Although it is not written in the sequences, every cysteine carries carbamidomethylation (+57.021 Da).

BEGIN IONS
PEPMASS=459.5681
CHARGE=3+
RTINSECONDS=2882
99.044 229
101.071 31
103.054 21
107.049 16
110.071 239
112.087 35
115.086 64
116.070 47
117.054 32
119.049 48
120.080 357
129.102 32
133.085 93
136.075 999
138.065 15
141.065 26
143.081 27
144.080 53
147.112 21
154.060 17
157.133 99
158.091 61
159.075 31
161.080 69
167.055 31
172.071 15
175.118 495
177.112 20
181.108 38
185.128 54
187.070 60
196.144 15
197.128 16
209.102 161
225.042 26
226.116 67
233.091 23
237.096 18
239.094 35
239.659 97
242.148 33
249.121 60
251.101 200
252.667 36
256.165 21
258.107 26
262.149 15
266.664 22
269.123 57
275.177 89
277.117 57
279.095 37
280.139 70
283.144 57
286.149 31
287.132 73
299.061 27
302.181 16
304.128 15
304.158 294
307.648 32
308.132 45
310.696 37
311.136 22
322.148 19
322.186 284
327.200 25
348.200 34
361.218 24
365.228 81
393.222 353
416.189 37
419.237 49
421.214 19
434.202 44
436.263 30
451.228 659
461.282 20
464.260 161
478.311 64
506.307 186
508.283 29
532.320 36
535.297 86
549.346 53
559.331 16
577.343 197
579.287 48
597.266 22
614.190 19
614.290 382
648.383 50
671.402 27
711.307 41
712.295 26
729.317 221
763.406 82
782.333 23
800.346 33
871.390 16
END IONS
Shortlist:
#1 LAHALAADYFER (confident, 99%)
PTMs: none
Chemical formula: C63H93N17O18
Monoisotopic mass: 1375.6884 Da
Backbone bonds with an ion: 10 of 11
Species: Nitrospira moscoviensis
Observed mass: 1375.682 Da
Residues whose order the peaks leave open: L1-A2
Marked peaks:
  175.118 y1 +R
  304.158 y2 +E
  451.228 y3 +F
  226.116 y3++
  614.290 y4 +Y
  307.648 y4++
  729.317 y5 +D
  800.346 y6 +A
  871.390 y7 +A
  185.128 b2 +LA
  322.186 b3 +H
  393.222 b4 +A
  506.307 b5 +L
  577.343 b6 +A
  648.383 b7 +A
  763.406 b8 +D
  158.091 y1-NH3
  286.149 y2-H2O
  287.132 y2-NH3
  434.202 y3-NH3
  597.266 y4-NH3
  711.307 y5-H2O
  712.295 y5-NH3
  559.331 b6-H2O
  157.133 a2
  365.228 a4
  478.311 a5
  549.346 a6
  115.086 int AA-CO
  143.081 int AA
  159.075 int AD-CO
  181.108 int AH-CO
  187.070 int AD
  209.102 int AH
  249.121 int FE-CO
  251.101 int DY-CO
  256.165 int ALA
  258.107 int AAD
  277.117 int FE
  279.095 int DY
  280.139 int AHA
  283.144 int YF-CO
  311.136 int YF
  327.200 int ALAA
  110.071 imm H
  112.087 imm R-NH3
  120.080 imm F
  136.075 imm Y

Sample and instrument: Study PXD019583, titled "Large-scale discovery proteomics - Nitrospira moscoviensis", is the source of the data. The sample was taken from Nitrospira moscoviensis. Sample details: run type: fraction series; strain: M-1; genome: NZ_CP011801.1; material: cells; medium: NOB mineral salts medium with nitrite; setting: membrane bioreactor, steady state; extract: soluble protein fraction, high pH reversed-phase fractionated; fraction: high pH fraction 5. Peptides were produced with trypsin as the protease. Analysis was carried out on Q Exactive.